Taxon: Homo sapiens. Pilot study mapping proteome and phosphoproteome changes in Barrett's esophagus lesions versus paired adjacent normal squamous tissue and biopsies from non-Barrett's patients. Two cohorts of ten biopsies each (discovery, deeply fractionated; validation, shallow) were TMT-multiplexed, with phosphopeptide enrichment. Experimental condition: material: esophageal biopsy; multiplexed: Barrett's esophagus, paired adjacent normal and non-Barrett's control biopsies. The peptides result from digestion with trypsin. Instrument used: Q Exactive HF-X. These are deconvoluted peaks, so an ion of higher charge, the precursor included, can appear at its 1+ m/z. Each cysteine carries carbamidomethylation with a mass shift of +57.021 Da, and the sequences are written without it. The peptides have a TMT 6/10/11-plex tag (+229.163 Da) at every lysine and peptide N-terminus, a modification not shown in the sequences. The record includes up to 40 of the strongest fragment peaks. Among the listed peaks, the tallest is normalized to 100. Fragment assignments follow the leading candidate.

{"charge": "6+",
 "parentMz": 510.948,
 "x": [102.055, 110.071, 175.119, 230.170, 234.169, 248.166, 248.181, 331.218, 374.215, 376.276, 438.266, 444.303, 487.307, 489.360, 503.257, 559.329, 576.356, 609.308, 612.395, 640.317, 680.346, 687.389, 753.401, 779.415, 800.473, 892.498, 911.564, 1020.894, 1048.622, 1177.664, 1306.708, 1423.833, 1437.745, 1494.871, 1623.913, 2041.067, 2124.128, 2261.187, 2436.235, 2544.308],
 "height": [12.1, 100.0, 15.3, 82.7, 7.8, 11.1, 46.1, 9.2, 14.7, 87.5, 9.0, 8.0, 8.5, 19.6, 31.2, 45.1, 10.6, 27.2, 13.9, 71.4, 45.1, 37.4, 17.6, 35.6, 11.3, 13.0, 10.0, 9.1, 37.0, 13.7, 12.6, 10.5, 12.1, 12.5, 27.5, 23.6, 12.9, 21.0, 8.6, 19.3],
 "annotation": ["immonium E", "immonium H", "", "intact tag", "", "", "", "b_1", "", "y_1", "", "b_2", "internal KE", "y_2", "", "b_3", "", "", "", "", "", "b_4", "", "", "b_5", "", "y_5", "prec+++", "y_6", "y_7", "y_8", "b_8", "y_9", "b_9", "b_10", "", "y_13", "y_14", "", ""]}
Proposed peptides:
* TIDQIHKEAEMEEHREHIK - 0.99
Modifications: only the fixed ones
Monoisotopic mass: 3059.6431 Da
Intensity explained: 59%
Bond coverage: 15 of 18
Protein: Eukaryotic translation initiation factor 4 gamma 1 (EIF4G1, Q04637)
Residues: 1001-1019
Organism: Homo sapiens
Order not shown by the fragments: K7-E8, R15-H17